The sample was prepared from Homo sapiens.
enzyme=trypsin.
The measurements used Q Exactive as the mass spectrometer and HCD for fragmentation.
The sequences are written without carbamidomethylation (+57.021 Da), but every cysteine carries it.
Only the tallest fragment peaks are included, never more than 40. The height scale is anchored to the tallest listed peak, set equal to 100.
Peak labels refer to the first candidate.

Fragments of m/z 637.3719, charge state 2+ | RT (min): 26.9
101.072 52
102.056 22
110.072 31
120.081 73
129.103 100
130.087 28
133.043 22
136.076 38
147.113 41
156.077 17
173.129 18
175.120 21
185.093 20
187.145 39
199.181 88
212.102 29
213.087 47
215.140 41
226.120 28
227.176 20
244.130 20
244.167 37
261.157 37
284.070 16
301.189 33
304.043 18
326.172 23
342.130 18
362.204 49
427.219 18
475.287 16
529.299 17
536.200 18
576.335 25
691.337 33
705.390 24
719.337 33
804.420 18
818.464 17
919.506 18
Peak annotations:
Imm-Q	101.072
Imm-E	102.056
y1-H2O	129.103
y1-NH3	130.087
y1	147.113
a2	199.181
b2	227.176
y2-NH3	244.130
y2	261.157
y3	362.204
y4	475.287
y5	576.335
y7	818.464
y8	919.506
Likeliest peptide: LLQTLETITNK
Match probability: 99%
Modified residues: none; Elemental formula: C56H100N14O19; Theoretical neutral mass: 1272.7289 Da; Precursor error: +0.3 ppm; Matched intensity: 42%; Cleavages seen: 8 of 10; Neutral mass: 1272.729 Da